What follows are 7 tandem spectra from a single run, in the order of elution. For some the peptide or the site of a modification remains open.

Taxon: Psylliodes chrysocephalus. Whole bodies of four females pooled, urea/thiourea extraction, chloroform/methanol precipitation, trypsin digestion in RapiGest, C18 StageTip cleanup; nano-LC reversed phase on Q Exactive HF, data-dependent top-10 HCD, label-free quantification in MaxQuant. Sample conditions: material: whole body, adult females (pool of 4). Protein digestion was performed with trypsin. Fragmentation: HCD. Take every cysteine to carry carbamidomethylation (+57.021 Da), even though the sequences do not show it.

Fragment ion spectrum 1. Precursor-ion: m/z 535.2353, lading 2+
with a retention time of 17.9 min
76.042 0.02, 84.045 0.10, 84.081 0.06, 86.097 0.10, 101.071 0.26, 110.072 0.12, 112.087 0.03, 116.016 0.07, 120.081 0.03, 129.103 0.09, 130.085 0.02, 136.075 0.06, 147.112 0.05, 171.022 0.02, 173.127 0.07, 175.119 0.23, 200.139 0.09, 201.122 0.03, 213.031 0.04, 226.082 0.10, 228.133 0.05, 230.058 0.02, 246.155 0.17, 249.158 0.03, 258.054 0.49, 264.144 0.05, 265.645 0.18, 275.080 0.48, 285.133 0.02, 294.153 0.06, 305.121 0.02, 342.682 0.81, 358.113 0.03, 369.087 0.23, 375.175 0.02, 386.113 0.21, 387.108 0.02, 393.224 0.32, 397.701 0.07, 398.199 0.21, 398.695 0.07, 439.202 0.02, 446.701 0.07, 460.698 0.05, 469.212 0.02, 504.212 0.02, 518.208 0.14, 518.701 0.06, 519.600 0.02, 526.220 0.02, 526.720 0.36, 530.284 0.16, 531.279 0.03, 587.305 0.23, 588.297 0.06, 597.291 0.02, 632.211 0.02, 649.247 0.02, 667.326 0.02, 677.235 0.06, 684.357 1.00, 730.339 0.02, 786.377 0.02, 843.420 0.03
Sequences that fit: {"CNQ[Ammonia-loss]PGHFAR": "75%"}
Observed mass: 1068.456 Da
Ions assigned:
76.042 0.02 <unassigned>, 84.045 0.10 <unassigned>, 84.081 0.06 <unassigned>, 86.097 0.10 <unassigned>, 101.071 0.26 <unassigned>, 110.072 0.12 <Imm-H>, 112.087 0.03 <Imm-R-NH3>, 116.016 0.07 <unassigned>, 120.081 0.03 <Imm-F>, 129.103 0.09 <unassigned>, 130.085 0.02 <unassigned>, 136.075 0.06 <unassigned>, 147.112 0.05 <unassigned>, 171.022 0.02 <unassigned>, 173.127 0.07 <unassigned>, 175.119 0.23 <y(1)>, 200.139 0.09 <unassigned>, 201.122 0.03 <unassigned>, 213.031 0.04 <unassigned>, 226.082 0.10 <NQ[Ammonia-loss] internal>, 228.133 0.05 <unassigned>, 230.058 0.02 <unassigned>, 246.155 0.17 <y(2)>, 249.158 0.03 <unassigned>, 258.054 0.49 <b(2)-NH3>, 264.144 0.05 <unassigned>, 265.645 0.18 <y(4) 2+>, 275.080 0.48 <b(2)>, 285.133 0.02 <HF internal>, 294.153 0.06 <y(5) 2+>, 305.121 0.02 <unassigned>, 342.682 0.81 <y(6) 2+>, 358.113 0.03 <unassigned>, 369.087 0.23 <b(3)-NH3>, 375.175 0.02 <unassigned>, 386.113 0.21 <b(3)>, 387.108 0.02 <unassigned>, 393.224 0.32 <y(3)>, 397.701 0.07 <unassigned>, 398.199 0.21 <y(7) 2+>, 398.695 0.07 <unassigned>, 439.202 0.02 <unassigned>, 446.701 0.07 <unassigned>, 460.698 0.05 <unassigned>, 469.212 0.02 <unassigned>, 504.212 0.02 <unassigned>, 518.208 0.14 <unassigned>, 518.701 0.06 <unassigned>, 519.600 0.02 <unassigned>, 526.220 0.02 <unassigned>, 526.720 0.36 <prec-NH3 2+>, 530.284 0.16 <y(4)>, 531.279 0.03 <unassigned>, 587.305 0.23 <y(5)>, 588.297 0.06 <unassigned>, 597.291 0.02 <unassigned>, 632.211 0.02 <unassigned>, 649.247 0.02 <unassigned>, 667.326 0.02 <y(6)-NH3>, 677.235 0.06 <unassigned>, 684.357 1.00 <y(6)>, 730.339 0.02 <unassigned>, 786.377 0.02 <unassigned>, 843.420 0.03 <unassigned>

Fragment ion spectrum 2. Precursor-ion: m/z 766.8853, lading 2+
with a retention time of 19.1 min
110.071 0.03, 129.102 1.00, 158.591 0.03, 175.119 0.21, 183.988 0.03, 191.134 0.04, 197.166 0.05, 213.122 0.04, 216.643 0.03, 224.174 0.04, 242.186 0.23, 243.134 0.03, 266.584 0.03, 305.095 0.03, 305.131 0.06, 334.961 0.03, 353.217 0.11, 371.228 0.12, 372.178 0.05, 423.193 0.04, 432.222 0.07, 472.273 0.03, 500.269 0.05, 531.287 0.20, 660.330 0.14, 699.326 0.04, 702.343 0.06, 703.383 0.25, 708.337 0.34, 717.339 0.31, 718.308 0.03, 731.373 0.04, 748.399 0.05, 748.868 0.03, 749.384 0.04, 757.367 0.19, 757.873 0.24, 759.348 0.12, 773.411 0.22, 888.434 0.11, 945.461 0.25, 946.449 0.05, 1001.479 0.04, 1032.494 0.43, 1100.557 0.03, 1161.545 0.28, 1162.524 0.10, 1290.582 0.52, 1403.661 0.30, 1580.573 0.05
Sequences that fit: {"KLEESGDIEVQER as its M+1 isotope": "99%"}
Modified residues: none
Theoretical neutral mass: 1530.7526 Da
Protein's organism: Psylliodes chrysocephalus
Observed mass: 1531.756 Da (M+1 peak)
Ions assigned:
110.071 0.03 <unassigned>, 129.102 1.00 <unassigned>, 158.591 0.03 <unassigned>, 175.119 0.21 <y(1)>, 183.988 0.03 <unassigned>, 191.134 0.04 <unassigned>, 197.166 0.05 <unassigned>, 213.122 0.04 <unassigned>, 216.643 0.03 <unassigned>, 224.174 0.04 <b(2)-H2O>, 242.186 0.23 <b(2)>, 243.134 0.03 <LE internal>, 266.584 0.03 <unassigned>, 305.095 0.03 <unassigned>, 305.131 0.06 <unassigned>, 334.961 0.03 <unassigned>, 353.217 0.11 <b(3)-H2O>, 371.228 0.12 <b(3)>, 372.178 0.05 <LEE internal>, 423.193 0.04 <unassigned>, 432.222 0.07 <y(3)>, 472.273 0.03 <a(4)>, 500.269 0.05 <b(4)>, 531.287 0.20 <y(4)>, 660.330 0.14 <y(5)>, 699.326 0.04 <unassigned>, 702.343 0.06 <y(12) 2+>, 703.383 0.25 <unassigned>, 708.337 0.34 <unassigned>, 717.339 0.31 <unassigned>, 718.308 0.03 <unassigned>, 731.373 0.04 <unassigned>, 748.399 0.05 <unassigned>, 748.868 0.03 <unassigned>, 749.384 0.04 <unassigned>, 757.367 0.19 <prec-H2O 2+>, 757.873 0.24 <prec-NH3 2+>, 759.348 0.12 <b(7)>, 773.411 0.22 <y(6)>, 888.434 0.11 <y(7)>, 945.461 0.25 <y(8)>, 946.449 0.05 <unassigned>, 1001.479 0.04 <b(9)>, 1032.494 0.43 <y(9)>, 1100.557 0.03 <b(10)>, 1161.545 0.28 <y(10)>, 1162.524 0.10 <unassigned>, 1290.582 0.52 <y(11)>, 1403.661 0.30 <y(12)>, 1580.573 0.05 <unassigned>

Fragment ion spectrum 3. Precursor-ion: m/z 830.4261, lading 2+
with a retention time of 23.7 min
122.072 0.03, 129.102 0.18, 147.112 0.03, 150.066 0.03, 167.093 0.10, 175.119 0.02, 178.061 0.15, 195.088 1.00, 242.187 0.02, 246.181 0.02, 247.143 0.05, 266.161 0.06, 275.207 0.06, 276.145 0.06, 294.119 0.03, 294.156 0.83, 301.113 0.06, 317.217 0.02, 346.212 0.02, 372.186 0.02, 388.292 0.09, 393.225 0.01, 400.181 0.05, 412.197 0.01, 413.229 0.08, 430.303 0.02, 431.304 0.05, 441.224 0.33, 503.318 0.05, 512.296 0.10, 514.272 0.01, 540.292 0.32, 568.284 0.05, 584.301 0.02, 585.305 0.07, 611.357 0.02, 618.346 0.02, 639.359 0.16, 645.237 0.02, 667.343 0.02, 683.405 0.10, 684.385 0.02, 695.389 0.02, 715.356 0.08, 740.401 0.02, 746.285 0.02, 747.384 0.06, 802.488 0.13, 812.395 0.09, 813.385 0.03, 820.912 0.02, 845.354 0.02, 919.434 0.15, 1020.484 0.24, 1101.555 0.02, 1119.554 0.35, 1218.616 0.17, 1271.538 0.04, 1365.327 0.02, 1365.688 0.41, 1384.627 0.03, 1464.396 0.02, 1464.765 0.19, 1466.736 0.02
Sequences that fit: {"GHVFVVTGDEDDLKK as its M+1 isotope": "99%"}
Modified residues: none
Theoretical neutral mass: 1657.8312 Da
Protein's organism: Psylliodes chrysocephalus
Observed mass: 1658.838 Da (M+1 peak)
Ions assigned:
122.072 0.03 <unassigned>, 129.102 0.18 <y(1)-H2O>, 147.112 0.03 <y(1)>, 150.066 0.03 <unassigned>, 167.093 0.10 <a(2)>, 175.119 0.02 <unassigned>, 178.061 0.15 <unassigned>, 195.088 1.00 <b(2)>, 242.187 0.02 <LK internal>, 246.181 0.02 <unassigned>, 247.143 0.05 <VF internal>, 266.161 0.06 <a(3)>, 275.207 0.06 <y(2)>, 276.145 0.06 <b(3)-H2O>, 294.119 0.03 <unassigned>, 294.156 0.83 <b(3)>, 301.113 0.06 <unassigned>, 317.217 0.02 <unassigned>, 346.212 0.02 <VFV internal>, 372.186 0.02 <unassigned>, 388.292 0.09 <y(3)>, 393.225 0.01 <unassigned>, 400.181 0.05 <unassigned>, 412.197 0.01 <unassigned>, 413.229 0.08 <a(4)>, 430.303 0.02 <unassigned>, 431.304 0.05 <unassigned>, 441.224 0.33 <b(4)>, 503.318 0.05 <y(4)>, 512.296 0.10 <a(5)>, 514.272 0.01 <unassigned>, 540.292 0.32 <b(5)>, 568.284 0.05 <unassigned>, 584.301 0.02 <unassigned>, 585.305 0.07 <unassigned>, 611.357 0.02 <unassigned>, 618.346 0.02 <y(5)>, 639.359 0.16 <b(6)>, 645.237 0.02 <unassigned>, 667.343 0.02 <unassigned>, 683.405 0.10 <unassigned>, 684.385 0.02 <unassigned>, 695.389 0.02 <unassigned>, 715.356 0.08 <unassigned>, 740.401 0.02 <b(7)>, 746.285 0.02 <unassigned>, 747.384 0.06 <y(6)>, 802.488 0.13 <unassigned>, 812.395 0.09 <unassigned>, 813.385 0.03 <unassigned>, 820.912 0.02 <prec-H2O 2+>, 845.354 0.02 <unassigned>, 919.434 0.15 <y(8)>, 1020.484 0.24 <y(9)>, 1101.555 0.02 <y(10)-H2O>, 1119.554 0.35 <y(10)>, 1218.616 0.17 <y(11)>, 1271.538 0.04 <b(12)>, 1365.327 0.02 <unassigned>, 1365.688 0.41 <y(12)>, 1384.627 0.03 <b(13)>, 1464.396 0.02 <unassigned>, 1464.765 0.19 <y(13)>, 1466.736 0.02 <unassigned>

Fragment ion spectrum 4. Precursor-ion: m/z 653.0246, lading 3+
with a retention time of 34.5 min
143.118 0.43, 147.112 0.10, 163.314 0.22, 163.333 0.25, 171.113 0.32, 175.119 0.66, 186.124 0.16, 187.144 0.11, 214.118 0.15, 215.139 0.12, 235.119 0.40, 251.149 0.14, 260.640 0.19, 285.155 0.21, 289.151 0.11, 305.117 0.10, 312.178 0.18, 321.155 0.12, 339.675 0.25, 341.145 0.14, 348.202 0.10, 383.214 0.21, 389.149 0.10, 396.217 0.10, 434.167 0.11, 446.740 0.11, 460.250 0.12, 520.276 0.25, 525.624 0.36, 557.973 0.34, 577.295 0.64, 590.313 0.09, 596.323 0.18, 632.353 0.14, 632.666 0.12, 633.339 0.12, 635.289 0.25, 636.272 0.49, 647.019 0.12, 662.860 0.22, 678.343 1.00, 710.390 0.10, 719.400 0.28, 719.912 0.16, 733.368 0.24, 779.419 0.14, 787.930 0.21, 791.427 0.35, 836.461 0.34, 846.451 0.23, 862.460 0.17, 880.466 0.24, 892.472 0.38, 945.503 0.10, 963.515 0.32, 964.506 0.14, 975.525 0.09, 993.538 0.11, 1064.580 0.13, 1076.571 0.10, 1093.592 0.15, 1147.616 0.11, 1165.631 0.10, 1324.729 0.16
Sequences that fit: {"AVNPHLFTIATLTGHAHR as its M+1 isotope": "99%"}
Modified residues: none
Theoretical neutral mass: 1955.0490 Da
Protein's organism: Psylliodes chrysocephalus
Observed mass: 1956.052 Da (M+1 peak)
Ions assigned:
143.118 0.43 <a(2)>, 147.112 0.10 <unassigned>, 163.314 0.22 <unassigned>, 163.333 0.25 <unassigned>, 171.113 0.32 <b(2)>, 175.119 0.66 <y(1)>, 186.124 0.16 <VN-CO internal>, 187.144 0.11 <TI-CO internal>, 214.118 0.15 <VN internal>, 215.139 0.12 <TI internal>, 235.119 0.40 <PH internal>, 251.149 0.14 <HL internal>, 260.640 0.19 <y(4) 2+>, 285.155 0.21 <b(3)>, 289.151 0.11 <y(5) 2+>, 305.117 0.10 <unassigned>, 312.178 0.18 <y(2)>, 321.155 0.12 <unassigned>, 339.675 0.25 <y(6) 2+>, 341.145 0.14 <unassigned>, 348.202 0.10 <PHL internal>, 383.214 0.21 <y(3)>, 389.149 0.10 <unassigned>, 396.217 0.10 <y(7) 2+>, 434.167 0.11 <unassigned>, 446.740 0.11 <y(8) 2+>, 460.250 0.12 <unassigned>, 520.276 0.25 <y(4)>, 525.624 0.36 <unassigned>, 557.973 0.34 <y(15) 3+>, 577.295 0.64 <y(5)>, 590.313 0.09 <unassigned>, 596.323 0.18 <PHLFT internal>, 632.353 0.14 <b(6)>, 632.666 0.12 <unassigned>, 633.339 0.12 <unassigned>, 635.289 0.25 <unassigned>, 636.272 0.49 <unassigned>, 647.019 0.12 <prec-NH3 3+>, 662.860 0.22 <y(12) 2+>, 678.343 1.00 <y(6)>, 710.390 0.10 <b(14)-NH3 2+>, 719.400 0.28 <y(13) 2+>, 719.912 0.16 <unassigned>, 733.368 0.24 <unassigned>, 779.419 0.14 <b(7)>, 787.930 0.21 <y(14) 2+>, 791.427 0.35 <y(7)>, 836.461 0.34 <y(15) 2+>, 846.451 0.23 <unassigned>, 862.460 0.17 <b(8)-H2O>, 880.466 0.24 <b(8)>, 892.472 0.38 <y(8)>, 945.503 0.10 <y(9)-H2O>, 963.515 0.32 <y(9)>, 964.506 0.14 <unassigned>, 975.525 0.09 <unassigned>, 993.538 0.11 <unassigned>, 1064.580 0.13 <b(10)>, 1076.571 0.10 <unassigned>, 1093.592 0.15 <unassigned>, 1147.616 0.11 <b(11)-H2O>, 1165.631 0.10 <b(11)>, 1324.729 0.16 <unassigned>

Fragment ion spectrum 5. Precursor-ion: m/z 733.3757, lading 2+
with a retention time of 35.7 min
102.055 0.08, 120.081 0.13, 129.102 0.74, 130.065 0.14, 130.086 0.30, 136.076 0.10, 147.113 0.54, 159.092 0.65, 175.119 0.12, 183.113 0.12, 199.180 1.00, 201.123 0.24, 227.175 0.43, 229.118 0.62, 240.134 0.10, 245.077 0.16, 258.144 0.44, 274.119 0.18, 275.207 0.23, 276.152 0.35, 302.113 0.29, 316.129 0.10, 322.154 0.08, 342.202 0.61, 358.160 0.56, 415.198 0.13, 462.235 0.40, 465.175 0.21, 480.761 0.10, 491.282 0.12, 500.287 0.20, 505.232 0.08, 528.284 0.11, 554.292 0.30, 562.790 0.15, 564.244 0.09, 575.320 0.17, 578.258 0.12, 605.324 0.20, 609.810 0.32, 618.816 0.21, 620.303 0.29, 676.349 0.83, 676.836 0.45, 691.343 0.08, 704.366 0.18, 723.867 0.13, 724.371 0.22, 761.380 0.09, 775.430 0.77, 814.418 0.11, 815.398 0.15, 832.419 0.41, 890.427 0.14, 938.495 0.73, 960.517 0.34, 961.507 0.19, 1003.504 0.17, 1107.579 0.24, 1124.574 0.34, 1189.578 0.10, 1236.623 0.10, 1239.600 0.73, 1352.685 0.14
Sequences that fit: {"LDEFKQELWEK as its M+1 isotope": "99%"}
Modified residues: none
Theoretical neutral mass: 1463.7296 Da
Protein's organism: Psylliodes chrysocephalus
Observed mass: 1464.737 Da (M+1 peak)
Ions assigned:
102.055 0.08 <Imm-E>, 120.081 0.13 <Imm-F>, 129.102 0.74 <y(1)-H2O>, 130.065 0.14 <unassigned>, 130.086 0.30 <y(1)-NH3>, 136.076 0.10 <unassigned>, 147.113 0.54 <y(1)>, 159.092 0.65 <Imm-W>, 175.119 0.12 <unassigned>, 183.113 0.12 <unassigned>, 199.180 1.00 <unassigned>, 201.123 0.24 <a(2)>, 227.175 0.43 <unassigned>, 229.118 0.62 <b(2)>, 240.134 0.10 <unassigned>, 245.077 0.16 <DE internal>, 258.144 0.44 <y(2)-H2O>, 274.119 0.18 <unassigned>, 275.207 0.23 <unassigned>, 276.152 0.35 <y(2)>, 302.113 0.29 <unassigned>, 316.129 0.10 <WE internal>, 322.154 0.08 <unassigned>, 342.202 0.61 <unassigned>, 358.160 0.56 <b(3)>, 415.198 0.13 <unassigned>, 462.235 0.40 <y(3)>, 465.175 0.21 <unassigned>, 480.761 0.10 <y(7) 2+>, 491.282 0.12 <unassigned>, 500.287 0.20 <unassigned>, 505.232 0.08 <b(4)>, 528.284 0.11 <unassigned>, 554.292 0.30 <y(8) 2+>, 562.790 0.15 <unassigned>, 564.244 0.09 <unassigned>, 575.320 0.17 <y(4)>, 578.258 0.12 <unassigned>, 605.324 0.20 <unassigned>, 609.810 0.32 <y(9)-H2O 2+>, 618.816 0.21 <y(9) 2+>, 620.303 0.29 <unassigned>, 676.349 0.83 <unassigned>, 676.836 0.45 <unassigned>, 691.343 0.08 <unassigned>, 704.366 0.18 <y(5)>, 723.867 0.13 <prec-H2O 2+>, 724.371 0.22 <prec-H2O 2+ isotope>, 761.380 0.09 <b(6)>, 775.430 0.77 <unassigned>, 814.418 0.11 <y(6)-H2O>, 815.398 0.15 <y(6)-NH3>, 832.419 0.41 <y(6)>, 890.427 0.14 <b(7)>, 938.495 0.73 <unassigned>, 960.517 0.34 <y(7)>, 961.507 0.19 <unassigned>, 1003.504 0.17 <b(8)>, 1107.579 0.24 <y(8)>, 1124.574 0.34 <unassigned>, 1189.578 0.10 <b(9)>, 1236.623 0.10 <y(9)>, 1239.600 0.73 <unassigned>, 1352.685 0.14 <unassigned>

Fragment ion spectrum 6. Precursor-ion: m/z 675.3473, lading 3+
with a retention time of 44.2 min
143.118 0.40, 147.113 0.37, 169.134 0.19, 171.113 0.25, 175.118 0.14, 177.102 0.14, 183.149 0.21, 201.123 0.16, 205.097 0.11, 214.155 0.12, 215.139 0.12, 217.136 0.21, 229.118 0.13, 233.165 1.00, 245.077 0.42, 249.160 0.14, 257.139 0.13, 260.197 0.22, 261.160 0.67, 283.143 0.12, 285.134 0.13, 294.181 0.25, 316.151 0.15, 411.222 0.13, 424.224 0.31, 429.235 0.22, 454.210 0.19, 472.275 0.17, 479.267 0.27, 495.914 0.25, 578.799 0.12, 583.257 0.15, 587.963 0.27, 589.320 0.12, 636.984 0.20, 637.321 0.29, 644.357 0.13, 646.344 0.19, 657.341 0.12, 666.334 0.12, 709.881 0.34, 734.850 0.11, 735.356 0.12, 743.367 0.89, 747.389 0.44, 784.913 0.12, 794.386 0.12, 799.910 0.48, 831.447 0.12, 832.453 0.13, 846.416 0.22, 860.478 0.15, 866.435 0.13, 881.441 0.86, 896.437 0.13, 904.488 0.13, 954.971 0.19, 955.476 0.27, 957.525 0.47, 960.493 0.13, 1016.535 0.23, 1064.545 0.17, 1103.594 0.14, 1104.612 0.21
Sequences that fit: {"LFYLHNRPDLAVECFK as its M+2 isotope": "99%"}
Modified residues: only the fixed ones
Theoretical neutral mass: 2021.0193 Da
Protein's organism: Psylliodes chrysocephalus
Observed mass: 2023.020 Da (M+2 peak)
Ions assigned:
143.118 0.40 <unassigned>, 147.113 0.37 <y(1)>, 169.134 0.19 <unassigned>, 171.113 0.25 <unassigned>, 175.118 0.14 <unassigned>, 177.102 0.14 <unassigned>, 183.149 0.21 <unassigned>, 201.123 0.16 <unassigned>, 205.097 0.11 <unassigned>, 214.155 0.12 <unassigned>, 215.139 0.12 <unassigned>, 217.136 0.21 <unassigned>, 229.118 0.13 <unassigned>, 233.165 1.00 <a(2)>, 245.077 0.42 <unassigned>, 249.160 0.14 <unassigned>, 257.139 0.13 <unassigned>, 260.197 0.22 <unassigned>, 261.160 0.67 <b(2)>, 283.143 0.12 <unassigned>, 285.134 0.13 <unassigned>, 294.181 0.25 <y(2)>, 316.151 0.15 <unassigned>, 411.222 0.13 <unassigned>, 424.224 0.31 <b(3)>, 429.235 0.22 <unassigned>, 454.210 0.19 <y(3)>, 472.275 0.17 <unassigned>, 479.267 0.27 <unassigned>, 495.914 0.25 <unassigned>, 578.799 0.12 <b(9) 2+>, 583.257 0.15 <y(4)>, 587.963 0.27 <y(14) 3+>, 589.320 0.12 <unassigned>, 636.984 0.20 <y(15) 3+>, 637.321 0.29 <y(15) 3+ isotope>, 644.357 0.13 <unassigned>, 646.344 0.19 <unassigned>, 657.341 0.12 <unassigned>, 666.334 0.12 <unassigned>, 709.881 0.34 <unassigned>, 734.850 0.11 <y(12)-NH3 2+>, 735.356 0.12 <y(6)-H2O>, 743.367 0.89 <y(12) 2+>, 747.389 0.44 <unassigned>, 784.913 0.12 <b(13) 2+>, 794.386 0.12 <unassigned>, 799.910 0.48 <y(13) 2+>, 831.447 0.12 <unassigned>, 832.453 0.13 <unassigned>, 846.416 0.22 <unassigned>, 860.478 0.15 <unassigned>, 866.435 0.13 <y(7)>, 881.441 0.86 <y(14) 2+>, 896.437 0.13 <unassigned>, 904.488 0.13 <unassigned>, 954.971 0.19 <y(15) 2+>, 955.476 0.27 <y(15) 2+ isotope>, 957.525 0.47 <unassigned>, 960.493 0.13 <unassigned>, 1016.535 0.23 <unassigned>, 1064.545 0.17 <unassigned>, 1103.594 0.14 <unassigned>, 1104.612 0.21 <unassigned>

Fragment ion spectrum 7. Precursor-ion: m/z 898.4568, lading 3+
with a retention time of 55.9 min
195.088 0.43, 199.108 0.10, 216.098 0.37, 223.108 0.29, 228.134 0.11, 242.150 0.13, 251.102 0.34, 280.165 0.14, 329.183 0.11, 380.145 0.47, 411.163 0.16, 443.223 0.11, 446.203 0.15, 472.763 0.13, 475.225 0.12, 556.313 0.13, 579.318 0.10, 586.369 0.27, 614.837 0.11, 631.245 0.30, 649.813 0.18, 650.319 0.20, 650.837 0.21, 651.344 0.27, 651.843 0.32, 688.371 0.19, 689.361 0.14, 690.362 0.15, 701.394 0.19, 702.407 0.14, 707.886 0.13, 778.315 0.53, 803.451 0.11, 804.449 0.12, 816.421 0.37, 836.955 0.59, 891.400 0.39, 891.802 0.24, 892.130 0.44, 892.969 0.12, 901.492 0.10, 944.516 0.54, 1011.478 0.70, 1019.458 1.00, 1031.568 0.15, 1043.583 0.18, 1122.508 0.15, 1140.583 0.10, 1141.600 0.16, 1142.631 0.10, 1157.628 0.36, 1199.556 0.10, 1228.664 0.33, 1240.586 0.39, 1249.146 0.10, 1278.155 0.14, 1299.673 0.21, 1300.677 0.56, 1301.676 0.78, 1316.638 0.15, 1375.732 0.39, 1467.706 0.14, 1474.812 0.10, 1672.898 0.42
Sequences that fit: {"HGSEGYFLQPTVFANVKDDNIIAR as its M+2 isotope": "99%"}
Modified residues: none
Theoretical neutral mass: 2690.3453 Da
Protein's organism: Psylliodes chrysocephalus
Observed mass: 2692.349 Da (M+2 peak)
Ions assigned:
195.088 0.43 <b(2)>, 199.108 0.10 <PT internal>, 216.098 0.37 <unassigned>, 223.108 0.29 <unassigned>, 228.134 0.11 <NI internal>, 242.150 0.13 <LQ internal>, 251.102 0.34 <unassigned>, 280.165 0.14 <unassigned>, 329.183 0.11 <unassigned>, 380.145 0.47 <unassigned>, 411.163 0.16 <b(4)>, 443.223 0.11 <unassigned>, 446.203 0.15 <b(8) 2+>, 472.763 0.13 <y(8) 2+>, 475.225 0.12 <unassigned>, 556.313 0.13 <unassigned>, 579.318 0.10 <y(10) 2+>, 586.369 0.27 <y(5)>, 614.837 0.11 <y(11) 2+>, 631.245 0.30 <b(6)>, 649.813 0.18 <b(12)-H2O 2+>, 650.319 0.20 <b(12)-H2O 2+ isotope>, 650.837 0.21 <unassigned>, 651.344 0.27 <unassigned>, 651.843 0.32 <unassigned>, 688.371 0.19 <y(12) 2+>, 689.361 0.14 <unassigned>, 690.362 0.15 <unassigned>, 701.394 0.19 <y(6)>, 702.407 0.14 <unassigned>, 707.886 0.13 <unassigned>, 778.315 0.53 <b(7)>, 803.451 0.11 <unassigned>, 804.449 0.12 <unassigned>, 816.421 0.37 <y(7)>, 836.955 0.59 <y(15) 2+>, 891.400 0.39 <b(8)>, 891.802 0.24 <unassigned>, 892.130 0.44 <unassigned>, 892.969 0.12 <unassigned>, 901.492 0.10 <unassigned>, 944.516 0.54 <y(8)>, 1011.478 0.70 <unassigned>, 1019.458 1.00 <b(9)>, 1031.568 0.15 <unassigned>, 1043.583 0.18 <y(9)>, 1122.508 0.15 <unassigned>, 1140.583 0.10 <unassigned>, 1141.600 0.16 <unassigned>, 1142.631 0.10 <unassigned>, 1157.628 0.36 <y(10)>, 1199.556 0.10 <b(11)-H2O>, 1228.664 0.33 <y(11)>, 1240.586 0.39 <unassigned>, 1249.146 0.10 <y(22) 2+>, 1278.155 0.14 <unassigned>, 1299.673 0.21 <unassigned>, 1300.677 0.56 <unassigned>, 1301.676 0.78 <unassigned>, 1316.638 0.15 <b(12)>, 1375.732 0.39 <y(12)>, 1467.706 0.14 <unassigned>, 1474.812 0.10 <y(13)>, 1672.898 0.42 <y(15)>